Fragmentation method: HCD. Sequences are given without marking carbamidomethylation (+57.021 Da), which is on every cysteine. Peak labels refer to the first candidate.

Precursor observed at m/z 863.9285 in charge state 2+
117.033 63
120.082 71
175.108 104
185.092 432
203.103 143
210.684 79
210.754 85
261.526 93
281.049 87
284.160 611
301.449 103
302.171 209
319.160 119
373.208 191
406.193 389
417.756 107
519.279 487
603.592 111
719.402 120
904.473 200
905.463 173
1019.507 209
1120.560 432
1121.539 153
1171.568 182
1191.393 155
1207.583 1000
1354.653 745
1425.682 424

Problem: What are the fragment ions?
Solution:
319.160,y3 +GDK
406.193,y4 +S
519.279,y5 +L
719.402,y7 +TV
904.473,y9 +GQ
1019.507,y10 +D
1120.560,y11 +T
1207.583,y12 +S
1354.653,y13 +F
1425.682,y14 +A
203.103,b2 +TT
302.171,b3 +V
373.208,b4 +A
185.092,b2-18
284.160,b3-18
175.108,a2
120.082,immonium F

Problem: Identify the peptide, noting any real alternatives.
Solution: TTVAFSTDGQTVLSGDK
Probability correct: 99%
Alternative assignments: none close

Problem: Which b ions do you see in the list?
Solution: b2, b3 and b4.

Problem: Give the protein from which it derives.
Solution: WD repeat-containing protein 90 (WDR90, Q96KV7), residues 1529 to 1545.

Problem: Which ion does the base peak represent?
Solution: m/z 1207.583 = y12; the last 12 residues (STDGQTVLSGDK), charge 1+.